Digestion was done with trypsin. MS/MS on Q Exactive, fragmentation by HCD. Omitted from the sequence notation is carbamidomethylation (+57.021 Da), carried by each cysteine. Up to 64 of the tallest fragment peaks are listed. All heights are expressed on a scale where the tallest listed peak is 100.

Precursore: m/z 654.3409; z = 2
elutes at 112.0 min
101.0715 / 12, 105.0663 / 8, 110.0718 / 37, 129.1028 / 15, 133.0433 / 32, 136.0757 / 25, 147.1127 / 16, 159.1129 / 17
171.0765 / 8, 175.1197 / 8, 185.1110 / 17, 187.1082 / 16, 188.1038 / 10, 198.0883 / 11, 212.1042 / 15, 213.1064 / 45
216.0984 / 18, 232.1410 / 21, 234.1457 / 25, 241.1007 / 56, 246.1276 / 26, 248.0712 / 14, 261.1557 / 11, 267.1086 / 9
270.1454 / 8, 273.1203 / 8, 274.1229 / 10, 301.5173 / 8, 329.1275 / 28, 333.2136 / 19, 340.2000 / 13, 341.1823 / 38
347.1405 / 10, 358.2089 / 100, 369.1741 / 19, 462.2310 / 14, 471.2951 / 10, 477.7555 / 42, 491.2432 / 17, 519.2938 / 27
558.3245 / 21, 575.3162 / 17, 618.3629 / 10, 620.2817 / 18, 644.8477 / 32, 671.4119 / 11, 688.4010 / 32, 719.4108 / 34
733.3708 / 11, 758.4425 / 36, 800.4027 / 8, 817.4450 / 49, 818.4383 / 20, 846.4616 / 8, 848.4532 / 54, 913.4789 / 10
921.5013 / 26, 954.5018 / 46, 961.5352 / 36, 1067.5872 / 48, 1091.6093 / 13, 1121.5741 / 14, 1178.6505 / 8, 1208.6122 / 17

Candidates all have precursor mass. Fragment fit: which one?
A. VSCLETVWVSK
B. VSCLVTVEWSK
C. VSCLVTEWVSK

A - VSCLETVWVSK. Matched b and y ions per candidate: 12 for A, 8 for B and 10 for C.

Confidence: 0.90
Interpreted peaks: 147.1127: y1 +K, 234.1457: y2 +S, 333.2136: y3 +V, 519.2938: y4 +W, 618.3629: y5 +V, 719.4108: y6 +T, 848.4532: y7 +E, 961.5352: y8 +L, 1121.5741: y9 +C, 1208.6122: y10 +S, 187.1082: b2 +VS, 347.1405: b3 +C, 129.1028: y1-H2O, 329.1275: b3-H2O, 159.1129: a2, 133.0433: immonium C(cam)